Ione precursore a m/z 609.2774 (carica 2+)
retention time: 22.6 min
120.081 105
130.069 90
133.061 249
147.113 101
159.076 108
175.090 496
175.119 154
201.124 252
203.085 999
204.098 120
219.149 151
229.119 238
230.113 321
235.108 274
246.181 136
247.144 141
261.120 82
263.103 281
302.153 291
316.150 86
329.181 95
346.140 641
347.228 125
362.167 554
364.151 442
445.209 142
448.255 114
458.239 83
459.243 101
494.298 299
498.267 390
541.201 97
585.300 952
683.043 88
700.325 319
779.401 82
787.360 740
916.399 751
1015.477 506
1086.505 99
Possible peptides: {"MAVESDSPPER": "confident"}
Theoretical neutral mass: 1216.5394 Da | Backbone bonds with an ion: 8 of 10 | Source protein: Pyrroline-5-carboxylate reductase (proC, A0A2K8UHA2) | Organism: Candidatus Thiodictyon | Measured neutral mass: 1216.540 Da | Residues whose order the peaks leave open: P8-E10
Labelled peaks: b2 = 203.085, y5 = 585.300, y8 = 916.399, y7 = 787.360, y9 = 1015.477, a2 = 175.090, y4 = 498.267, y6 = 700.325, b3 = 302.153, internal-VE-CO = 201.124, internal-VE = 229.119, y1 = 175.119, y10 = 1086.505, internal-VES = 316.150

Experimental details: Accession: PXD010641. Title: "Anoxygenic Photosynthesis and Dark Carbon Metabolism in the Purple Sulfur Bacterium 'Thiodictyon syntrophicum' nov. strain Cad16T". Sampled organism(s): Candidatus Thiodictyon syntrophicum str. Cad16. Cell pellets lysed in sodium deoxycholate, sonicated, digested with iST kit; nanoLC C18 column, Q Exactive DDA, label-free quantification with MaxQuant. The proteins underwent trypsin digestion. Instrument: Q Exactive, HCD.